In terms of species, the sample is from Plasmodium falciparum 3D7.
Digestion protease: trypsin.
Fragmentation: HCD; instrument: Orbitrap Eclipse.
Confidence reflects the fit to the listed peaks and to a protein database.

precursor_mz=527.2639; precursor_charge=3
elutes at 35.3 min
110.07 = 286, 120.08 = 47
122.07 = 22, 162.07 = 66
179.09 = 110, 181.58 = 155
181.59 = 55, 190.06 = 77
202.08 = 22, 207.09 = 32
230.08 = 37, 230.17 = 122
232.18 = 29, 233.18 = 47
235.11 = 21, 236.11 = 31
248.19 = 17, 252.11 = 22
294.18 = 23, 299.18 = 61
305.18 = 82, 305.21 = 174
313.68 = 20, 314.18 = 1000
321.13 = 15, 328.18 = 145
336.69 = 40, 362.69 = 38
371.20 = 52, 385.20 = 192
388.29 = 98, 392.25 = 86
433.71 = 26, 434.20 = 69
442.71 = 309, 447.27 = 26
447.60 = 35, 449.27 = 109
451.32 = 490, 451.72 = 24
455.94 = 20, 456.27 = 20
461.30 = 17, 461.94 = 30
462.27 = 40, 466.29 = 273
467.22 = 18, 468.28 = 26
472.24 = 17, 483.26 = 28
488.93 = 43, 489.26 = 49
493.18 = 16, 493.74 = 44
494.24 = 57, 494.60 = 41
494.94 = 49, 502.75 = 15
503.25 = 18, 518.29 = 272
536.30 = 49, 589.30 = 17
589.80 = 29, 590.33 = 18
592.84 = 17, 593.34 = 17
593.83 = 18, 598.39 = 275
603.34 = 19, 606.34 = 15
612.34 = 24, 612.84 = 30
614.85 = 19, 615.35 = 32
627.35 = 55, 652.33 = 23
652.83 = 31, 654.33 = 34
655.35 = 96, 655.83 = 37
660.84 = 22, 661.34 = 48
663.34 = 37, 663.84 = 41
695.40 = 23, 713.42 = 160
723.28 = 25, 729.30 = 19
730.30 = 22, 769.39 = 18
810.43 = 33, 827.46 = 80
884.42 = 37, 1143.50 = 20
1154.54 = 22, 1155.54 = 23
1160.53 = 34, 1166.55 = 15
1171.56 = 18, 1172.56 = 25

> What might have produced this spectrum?
(+304.21)-SGS(+79.97)HNDFK(+304.21) - 99%

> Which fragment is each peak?
y1+ (451.32); y2+ (598.39); y3+ (713.42); y4+ (827.46); b1+ (392.25); b2+ (449.27); y3-H2O+ (695.40); y4-NH3+ (810.43); b3-H3PO4+ (518.29); b4-H3PO4+ (655.35); b4-H3PO4++ (328.18); b5-H3PO4+ (769.39); b5-H3PO4++ (385.20); b6-H3PO4+ (884.42); b6-H3PO4++ (442.71); precursor-H3PO4+++ (494.60); imm(H) (110.07); imm(F) (120.08); cleaved tag (305.21); precursor-H3PO4+++ 13C (494.94)

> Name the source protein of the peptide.
Putative E3 ubiquitin-protein ligase protein PFF1365c (PFF1365c, C6KTB7), residues 2277 to 2284.